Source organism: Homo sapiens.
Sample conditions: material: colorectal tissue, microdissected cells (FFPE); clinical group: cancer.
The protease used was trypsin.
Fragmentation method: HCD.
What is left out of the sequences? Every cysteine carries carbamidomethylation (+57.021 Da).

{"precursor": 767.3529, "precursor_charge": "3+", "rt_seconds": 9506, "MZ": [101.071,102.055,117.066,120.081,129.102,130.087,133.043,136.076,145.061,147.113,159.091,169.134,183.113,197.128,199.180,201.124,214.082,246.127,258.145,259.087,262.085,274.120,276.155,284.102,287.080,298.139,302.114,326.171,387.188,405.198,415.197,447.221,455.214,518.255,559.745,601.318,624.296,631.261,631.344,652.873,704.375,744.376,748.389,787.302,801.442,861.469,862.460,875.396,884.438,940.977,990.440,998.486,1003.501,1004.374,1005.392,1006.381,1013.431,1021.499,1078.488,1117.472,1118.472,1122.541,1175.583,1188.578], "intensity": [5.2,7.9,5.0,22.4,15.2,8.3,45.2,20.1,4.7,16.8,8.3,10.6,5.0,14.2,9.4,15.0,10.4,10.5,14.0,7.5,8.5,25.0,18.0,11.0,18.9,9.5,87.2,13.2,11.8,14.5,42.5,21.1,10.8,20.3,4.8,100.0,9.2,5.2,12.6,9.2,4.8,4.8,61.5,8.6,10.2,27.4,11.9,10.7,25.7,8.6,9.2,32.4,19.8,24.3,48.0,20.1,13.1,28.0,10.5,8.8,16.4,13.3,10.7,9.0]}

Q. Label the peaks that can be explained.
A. 147.113 y1 +K | 276.155 y2 +E | 405.198 y3 +E | 601.318 y5 +PV | 748.389 y6 +F | 861.469 y7 +L | 1021.499 y8 +C | 1122.541 y9 +T | 884.438 y15²⁺ | 940.977 y16²⁺ +L | 998.486 y17²⁺ +N[Deamidated] | 1078.488 y18²⁺ +C | 145.061 b2 +GS | 875.396 b8 | 990.440 b9 +D | 129.102 y1-H2O | 130.087 y1-NH3 | 258.145 y2-H2O | 387.188 y3-H2O | 1003.501 y8-H2O | 287.080 b3-H2O | 117.066 a2 | 169.134 internal-PV-CO | 183.113 internal-LS-H2O | 197.128 internal-PV | 201.124 internal-LS | 246.127 internal-CL-CO | 262.085 internal-TC | 274.120 internal-CL | 326.171 internal-PVE | 455.214 internal-PVEE | 102.055 imm E | 120.081 imm F | 133.043 imm C(cam)

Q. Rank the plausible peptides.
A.
1. GSCN[Deamidated]LSRVDSTTCLFPVEEK | highly likely, 90%
Further peaks fit a co-eluting peptide: SSGAYGGGYGGVLTASDGLLAGNEK (3+), giving 447.221 y4 | 518.255 y5 | 631.344 y6 | 801.442 y8 | 1013.431 b12 | 1175.583 y12